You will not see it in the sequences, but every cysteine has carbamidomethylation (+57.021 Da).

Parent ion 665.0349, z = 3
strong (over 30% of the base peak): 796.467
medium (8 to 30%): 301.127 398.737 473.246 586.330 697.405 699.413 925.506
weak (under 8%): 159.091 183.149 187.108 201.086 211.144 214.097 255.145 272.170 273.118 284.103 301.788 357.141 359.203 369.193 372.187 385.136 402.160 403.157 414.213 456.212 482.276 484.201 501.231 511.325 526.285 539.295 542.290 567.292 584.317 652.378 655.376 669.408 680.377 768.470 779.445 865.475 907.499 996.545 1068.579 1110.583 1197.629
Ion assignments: y2 at 272.170 | y3 at 359.203 | y4 at 473.246 | y5 at 586.330 | y6 at 699.413 | y7++ at 398.737 | y8 at 925.506 | y9 at 996.545 | y10 at 1110.583 | b2 at 301.127 | b3 at 414.213 | b5 at 584.317 | b6 at 697.405 | b7 at 796.467 | b10 at 1068.579 | b11 at 1197.629 | y2-NH3 at 255.145 | y8-H2O at 907.499 | b2-NH3 at 284.103 | b5-NH3 at 567.292 | b6-NH3 at 680.377 | b7-NH3 at 779.445 | a6 at 669.408 | a7 at 768.470 | internal PL-CO at 183.149 | internal VS at 187.108 | internal AE at 201.086 | internal PL at 211.144 | internal SNA at 273.118 | internal VSNA at 372.187 | internal SNAE at 402.160 | immonium W at 159.091
Candidate: WNLLGIVSNAEPLINSPR
Confidence: almost certain
PTMs: none; Chemical formula: C90H145N25O26; Error: +1.8 ppm; Explained intensity: 89%; Species: Sordaria macrospora; Neutral mass: 1992.083 Da; Order taken from the database: W1-N2, L4-G5, P17-R18

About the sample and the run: Sample: Sordaria macrospora. Conditions of this sample: strain: R19027 (wild type); genotype: wild type; genome: PRJNA391581; material: mycelium; time: 7 days; medium: BMM liquid medium; method: trypsin digestion, pH 8. Digested with trypsin.